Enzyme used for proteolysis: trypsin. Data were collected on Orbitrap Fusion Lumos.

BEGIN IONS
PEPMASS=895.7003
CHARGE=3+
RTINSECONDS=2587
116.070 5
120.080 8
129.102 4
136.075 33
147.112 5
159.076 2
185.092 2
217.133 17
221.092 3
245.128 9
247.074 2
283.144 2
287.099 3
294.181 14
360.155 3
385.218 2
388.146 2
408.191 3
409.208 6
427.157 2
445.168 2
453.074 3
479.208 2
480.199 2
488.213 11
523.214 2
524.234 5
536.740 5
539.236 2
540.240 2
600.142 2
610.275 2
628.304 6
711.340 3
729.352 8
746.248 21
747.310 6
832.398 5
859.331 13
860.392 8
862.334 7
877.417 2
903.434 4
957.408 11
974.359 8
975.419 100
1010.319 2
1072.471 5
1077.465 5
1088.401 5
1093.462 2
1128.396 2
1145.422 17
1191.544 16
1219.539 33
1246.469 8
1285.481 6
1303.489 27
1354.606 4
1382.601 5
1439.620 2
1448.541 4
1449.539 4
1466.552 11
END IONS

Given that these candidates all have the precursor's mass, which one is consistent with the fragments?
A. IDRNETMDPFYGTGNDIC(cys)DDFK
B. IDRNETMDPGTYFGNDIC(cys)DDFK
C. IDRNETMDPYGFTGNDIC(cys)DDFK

IDRNETMDPFYGTGNDIC(cys)DDFK, choice A.

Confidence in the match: 0.90
Peak labels: 120.080 -> immonium F; 129.102 -> y1-H2O; 136.075 -> immonium Y; 147.112 -> y1; 159.076 -> internal GT; 217.133 -> internal PF-CO; 221.092 -> internal YG; 245.128 -> internal PF; 247.074 -> internal MD; 287.099 -> internal GND; 294.181 -> y2; 360.155 -> internal DPF; 385.218 -> b3; 388.146 -> internal TGND; 408.191 -> internal PFY; 409.208 -> y3; 453.074 -> internal C(cys)DD; 479.208 -> b8-H2O 2+; 488.213 -> b8 2+; 523.214 -> internal DPFY; 524.234 -> y4; 536.740 -> b9 2+; 600.142 -> internal C(cys)DDF; 610.275 -> b10 2+; 628.304 -> b5; 711.340 -> b6-H2O; 729.352 -> b6; 746.248 -> y5; 832.398 -> a7; 859.331 -> y6; 860.392 -> b7; 957.408 -> b8-H2O; 974.359 -> y7; 975.419 -> b8; 1072.471 -> b9; 1088.401 -> y8; 1128.396 -> y9-NH3; 1145.422 -> y9; 1191.544 -> a10; 1219.539 -> b10; 1246.469 -> y10; 1285.481 -> y11-H2O; 1303.489 -> y11; 1354.606 -> a11; 1382.601 -> b11; 1439.620 -> b12; 1448.541 -> y12-H2O; 1449.539 -> y12-NH3; 1466.552 -> y12